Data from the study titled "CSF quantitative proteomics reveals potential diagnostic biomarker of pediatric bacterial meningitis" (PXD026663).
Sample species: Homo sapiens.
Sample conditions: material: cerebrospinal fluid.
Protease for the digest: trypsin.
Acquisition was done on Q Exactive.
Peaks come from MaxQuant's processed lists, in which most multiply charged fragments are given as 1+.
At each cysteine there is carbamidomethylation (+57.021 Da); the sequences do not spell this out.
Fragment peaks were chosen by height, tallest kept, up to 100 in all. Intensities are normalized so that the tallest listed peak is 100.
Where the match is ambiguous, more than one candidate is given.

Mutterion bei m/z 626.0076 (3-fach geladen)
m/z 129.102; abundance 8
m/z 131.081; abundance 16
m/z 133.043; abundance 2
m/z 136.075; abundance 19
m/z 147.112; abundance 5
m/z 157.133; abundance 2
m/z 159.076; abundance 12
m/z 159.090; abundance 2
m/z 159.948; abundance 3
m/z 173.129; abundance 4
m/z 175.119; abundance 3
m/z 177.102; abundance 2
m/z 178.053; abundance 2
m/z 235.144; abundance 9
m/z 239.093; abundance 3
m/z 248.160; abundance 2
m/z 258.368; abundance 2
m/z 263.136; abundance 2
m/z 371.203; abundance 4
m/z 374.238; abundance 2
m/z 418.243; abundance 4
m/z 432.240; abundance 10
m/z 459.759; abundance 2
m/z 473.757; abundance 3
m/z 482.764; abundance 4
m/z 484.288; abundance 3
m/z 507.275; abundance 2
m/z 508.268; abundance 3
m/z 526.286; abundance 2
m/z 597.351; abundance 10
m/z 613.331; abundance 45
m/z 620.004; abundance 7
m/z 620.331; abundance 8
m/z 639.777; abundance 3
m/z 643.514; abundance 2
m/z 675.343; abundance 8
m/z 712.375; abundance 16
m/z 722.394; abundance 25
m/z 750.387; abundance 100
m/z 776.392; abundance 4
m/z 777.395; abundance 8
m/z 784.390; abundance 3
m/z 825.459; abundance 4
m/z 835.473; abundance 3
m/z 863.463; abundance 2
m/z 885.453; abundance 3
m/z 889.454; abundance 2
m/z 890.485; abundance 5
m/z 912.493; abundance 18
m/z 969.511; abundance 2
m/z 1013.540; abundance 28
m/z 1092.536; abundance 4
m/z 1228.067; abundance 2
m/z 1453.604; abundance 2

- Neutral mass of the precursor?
  Result 1875.001 Da; calc: (m/z − 1.00728) × 3.

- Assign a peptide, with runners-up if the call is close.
  VRDIEHLTSLDFFRK
Estimated confidence: very high

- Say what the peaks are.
  129.102 → y1-H2O
147.112 → y1
177.102 → b3-H2O++
371.203 → b3
432.240 → b7++
473.757 → b8-H2O++
482.764 → b8++
484.288 → b4
507.275 → y8++
526.286 → b9++
597.351 → y4
613.331 → b5
620.004 → prec-H2O+++
620.331 → prec-NH3+++
712.375 → y5
722.394 → a6
750.387 → b6
825.459 → y6
835.473 → a7
863.463 → b7
912.493 → y7
1013.540 → y8

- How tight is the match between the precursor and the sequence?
  The calculated m/z equals 626.0074; accordingly, the error equals +0.4 ppm.

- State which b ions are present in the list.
  b3, b4, b5, b6, b7, b8 and b9.

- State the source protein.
  Autotaxin (ENPP2, Q13822), residues 827 to 841.

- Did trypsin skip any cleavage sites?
  After R2 and R14; 2 in total.